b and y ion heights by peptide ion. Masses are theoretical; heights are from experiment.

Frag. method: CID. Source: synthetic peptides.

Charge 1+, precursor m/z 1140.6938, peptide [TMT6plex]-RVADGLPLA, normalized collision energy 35
386.2713 3.0 "b1", 485.3397 1.0 "b2", 556.3768 5.0 "b3", 671.4038 100.0 "b4", 728.4252 3.0 "b5",
841.5093 5.0 "b6", 1051.6461 5.0 "b8"

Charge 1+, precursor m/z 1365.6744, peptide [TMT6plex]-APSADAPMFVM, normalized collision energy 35
485.2921 2.0 "b3", 556.3292 6.0 "b4", 624.2884 8.0 "y5", 671.3562 97.0 "b5", 695.3255 4.0 "y6",
742.3933 48.0 "b6", 839.4460 4.0 "b7", 970.4865 19.0 "b8", 1065.4744 34.0 "y10", 1117.5549 59.0 "b9",
1216.6234 100.0 "b10"

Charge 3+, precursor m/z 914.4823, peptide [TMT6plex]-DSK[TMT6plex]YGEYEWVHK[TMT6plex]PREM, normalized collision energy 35
345.1971 23.3 "b1", 435.2020 2.3 "y3", 445.2600 7.0 "y5 2+", 505.2896 9.3 "b5 2+", 513.7894 23.3 "y6 2+",
532.2548 58.1 "y4", 563.3237 9.3 "y7 2+", 569.8109 30.2 "b6 2+", 651.3425 23.3 "b7 2+", 656.3633 55.8 "y8 2+",
715.8638 100.0 "b8 2+", 720.8846 4.7 "y9 2+", 789.4871 11.6 "b3", 802.4163 58.1 "y10 2+", 808.9035 58.1 "b9 2+",
858.4377 60.5 "b10 2+", 866.9376 4.7 "y11 2+", 889.5127 51.2 "y5", 895.4483 18.6 "y12 2+", 926.9672 14.0 "b11 2+",
952.5504 7.0 "b4", 976.9800 11.6 "y13 2+", 1009.5718 9.3 "b5", 1026.5717 69.8 "y6", 1105.5961 79.1 "b12 2+",
1125.6400 20.9 "y7", 1138.6145 27.9 "b6", 1155.6089 4.7 "y14 2+", 1199.1249 58.1 "y15 2+", 1301.6777 4.7 "b7",
1311.7194 16.3 "y8", 1430.7203 23.3 "b8", 1440.7620 4.7 "y9", 1603.8252 7.0 "y10", 1616.7997 7.0 "b9",
1715.8682 9.3 "b10", 1789.8893 2.3 "y12", 1852.9270 4.7 "b11"

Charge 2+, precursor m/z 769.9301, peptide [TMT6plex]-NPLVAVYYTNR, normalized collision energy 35
344.2131 49.0 "b1", 390.2096 1.0 "y3", 441.2659 5.0 "b2", 553.2729 8.0 "y4", 554.3500 22.0 "b3",
598.3271 1.0 "y10 2+", 653.4184 28.0 "b4", 716.3362 16.0 "y5", 724.4555 23.0 "b5", 815.4046 11.0 "y6",
823.5239 26.0 "b6", 886.4418 30.0 "y7", 985.5101 23.0 "y8", 986.5872 21.0 "b7", 1098.5942 5.0 "y9",
1149.6505 7.0 "b8", 1195.6470 100.0 "y10", 1250.6982 4.0 "b9", 1364.7412 5.0 "b10"

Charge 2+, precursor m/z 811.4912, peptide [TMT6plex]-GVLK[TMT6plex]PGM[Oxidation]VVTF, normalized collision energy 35
287.1917 5.0 "b1", 386.2601 8.0 "b2", 477.3311 2.0 "b5 2+", 499.3441 11.0 "b3", 505.8418 5.0 "b6 2+",
579.3595 20.0 "b7 2+", 628.8937 27.0 "b8 2+", 669.3276 1.0 "y6", 678.4279 77.0 "b9 2+", 728.9517 100.0 "b10 2+",
766.3804 31.0 "y7", 856.6021 71.0 "b4", 1010.6763 2.0 "b6", 1123.6383 8.0 "y8", 1236.7223 6.0 "y9",
1256.7800 1.0 "b8", 1335.7908 1.0 "y10", 1355.8485 1.0 "b9"

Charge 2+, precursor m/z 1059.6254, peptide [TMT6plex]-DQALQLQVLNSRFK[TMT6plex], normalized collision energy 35
345.1971 13.0 "b1", 376.2757 11.0 "y1", 473.2557 19.0 "b2", 523.3442 7.0 "y2", 544.2928 20.0 "b3",
610.8693 2.0 "y8 2+", 657.3769 19.0 "b4", 679.4453 5.0 "y3", 731.4406 3.0 "y10 2+", 766.4773 11.0 "y4",
785.4355 41.0 "b5", 787.9826 9.0 "y11 2+", 798.4570 11.0 "b12 2+", 823.5012 12.0 "y12 2+", 871.9912 13.0 "b13 2+",
880.5202 33.0 "y5", 887.5305 100.0 "y13 2+", 898.5195 19.0 "b6", 993.6043 32.0 "y6", 1026.5781 45.0 "b7",
1092.6727 25.0 "y7", 1125.6465 15.0 "b8", 1220.7313 26.0 "y8", 1238.7306 8.0 "b9", 1333.8153 23.0 "y9",
1352.7736 7.0 "b10", 1439.8055 2.0 "b11", 1461.8739 20.0 "y10", 1574.9580 13.0 "y11", 1595.9066 5.0 "b12",
1645.9951 9.0 "y12", 1742.9751 6.0 "b13", 1774.0537 15.0 "y13"

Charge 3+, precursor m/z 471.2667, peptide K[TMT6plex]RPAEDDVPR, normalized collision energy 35
175.1190 7.0 "y1", 257.6868 5.0 "b2 2+", 272.1717 4.0 "y2", 341.7317 2.0 "b4 2+", 365.6719 1.0 "y6 2+",
371.2401 31.0 "y3", 401.1905 2.0 "y7 2+", 406.2530 4.0 "b5 2+", 449.7169 29.0 "y8 2+", 463.7665 23.0 "b6 2+",
486.2671 10.0 "y4", 514.3663 2.0 "b2", 521.2800 100.0 "b7 2+", 527.7675 2.0 "y9 2+", 570.8141 16.0 "b8 2+",
601.2940 4.0 "y5", 619.3406 7.0 "b9 2+", 730.3366 2.0 "y6", 898.4265 4.0 "y8"

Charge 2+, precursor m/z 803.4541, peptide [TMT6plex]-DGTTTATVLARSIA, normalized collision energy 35
345.1971 20.6 "b1", 365.2345 1.5 "y7 2+", 402.2186 4.4 "b2", 415.7584 1.5 "y8 2+", 446.2722 5.9 "y4",
503.2663 10.3 "b3", 517.3093 10.3 "y5", 552.3246 4.4 "y11 2+", 602.8484 5.9 "y12 2+", 604.3140 11.8 "b4",
630.3933 20.6 "y6", 631.3591 5.9 "y13 2+", 658.8722 75.0 "b11 2+", 702.3882 64.7 "b12 2+", 705.3616 11.8 "b5",
729.4617 17.7 "y7", 758.9302 100.0 "b13 2+", 776.3987 26.5 "b6", 830.5094 14.7 "y8", 877.4465 19.1 "b7",
901.5466 19.1 "y9", 976.5148 25.0 "b8", 1002.5942 17.7 "y10", 1089.5989 20.6 "b9", 1103.6418 20.6 "y11",
1160.6360 11.8 "b10", 1204.6896 5.9 "y12", 1261.7111 45.6 "y13"

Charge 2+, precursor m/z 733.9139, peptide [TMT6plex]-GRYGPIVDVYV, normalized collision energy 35
281.1496 3.0 "y2", 380.2180 1.0 "y3", 437.2608 3.0 "b6 2+", 486.7950 4.0 "b7 2+", 495.2449 2.0 "y4",
544.3085 100.0 "b8 2+", 594.3134 42.0 "y5", 663.3776 1.0 "b4", 675.3744 30.0 "b10 2+", 873.5144 2.0 "b6",
972.5828 3.0 "b7", 1087.6097 5.0 "b8", 1186.6782 6.0 "b9"

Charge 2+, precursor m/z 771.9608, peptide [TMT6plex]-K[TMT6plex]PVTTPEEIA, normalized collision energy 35
493.3260 7.0 "b5 2+", 558.2770 5.0 "y5", 587.4281 12.0 "b1", 606.3737 15.0 "b7 2+", 659.3246 2.0 "y6",
670.8950 100.0 "b8 2+", 727.4370 56.0 "b9 2+", 783.5493 2.0 "b3", 884.5970 3.0 "b4", 956.4935 4.0 "y9",
985.6447 13.0 "b5", 1340.7826 1.0 "b8"

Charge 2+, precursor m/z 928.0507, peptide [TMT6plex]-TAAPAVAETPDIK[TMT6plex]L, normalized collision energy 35
331.2179 10.0 "b1", 402.2550 35.0 "b2", 473.2921 74.0 "b3", 489.3598 18.0 "y2", 570.3448 3.0 "b4",
602.4438 73.0 "y3", 641.3820 24.0 "b5", 691.9083 3.0 "y11 2+", 717.4708 4.0 "y4", 740.4504 38.0 "b6",
811.4875 23.0 "b7", 814.5236 63.0 "y5", 862.5034 54.0 "b13 2+", 915.5712 16.0 "y6", 940.5301 19.0 "b8",
1041.5778 28.0 "b9", 1044.6139 19.0 "y7", 1115.6510 47.0 "y8", 1214.7194 17.0 "y9", 1253.6575 44.0 "b11",
1285.7565 7.0 "y10", 1366.7416 7.0 "b12", 1382.8092 100.0 "y11", 1453.8463 13.0 "y12", 1524.8834 8.0 "y13"

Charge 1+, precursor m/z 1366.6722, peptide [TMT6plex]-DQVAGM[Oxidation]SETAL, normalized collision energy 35
473.2557 41.0 "b2", 572.3242 70.5 "b3", 643.3613 91.0 "b4", 700.3827 60.3 "b5", 795.3553 1.3 "y8",
847.4181 30.8 "b6", 934.4501 16.7 "b7", 1022.4823 10.3 "y10", 1063.4928 61.5 "b8", 1164.5404 59.0 "b9",
1235.5775 100.0 "b10"

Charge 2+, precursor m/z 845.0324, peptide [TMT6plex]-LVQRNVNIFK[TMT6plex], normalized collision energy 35
343.2543 20.0 "b1", 376.2757 100.0 "y1", 420.7663 3.3 "b5 2+", 442.3227 16.7 "b2", 470.3005 1.1 "b6 2+",
523.3442 44.4 "y2", 527.3220 12.2 "b7 2+", 560.3455 8.9 "y7 2+", 570.3813 21.1 "b3", 583.8640 12.2 "b8 2+",
624.3747 4.4 "y8 2+", 636.4282 18.9 "y3", 657.3982 32.2 "b9 2+", 673.9089 25.6 "y9 2+", 726.4824 20.0 "b4",
750.4711 30.0 "y4", 840.5253 3.3 "b5", 849.5396 4.4 "y5", 939.5937 10.0 "b6", 963.5825 25.6 "y6",
1053.6366 25.6 "b7", 1119.6836 5.6 "y7", 1166.7207 28.9 "b8", 1247.7422 12.2 "y8", 1313.7891 71.1 "b9",
1346.8105 23.3 "y9"

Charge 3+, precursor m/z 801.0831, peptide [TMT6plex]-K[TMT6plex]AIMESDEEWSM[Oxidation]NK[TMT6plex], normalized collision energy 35
329.7362 2.6 "b2 2+", 376.2757 5.3 "y1", 386.2783 7.9 "b3 2+", 451.7985 5.3 "b4 2+", 490.3187 15.8 "y2",
516.3198 18.4 "b5 2+", 559.8358 5.3 "b6 2+", 617.3493 60.5 "b7 2+", 637.3541 10.5 "y3", 681.8706 23.7 "b8 2+",
724.3861 26.3 "y4", 746.3919 100.0 "b9 2+", 771.5493 2.6 "b3", 839.4316 44.7 "b10 2+", 882.9476 18.4 "b11 2+",
910.4654 15.8 "y5", 956.4653 5.3 "b12 2+", 1031.6323 2.6 "b5", 1039.5081 5.3 "y6", 1168.5505 7.9 "y7",
1491.7765 5.3 "b9"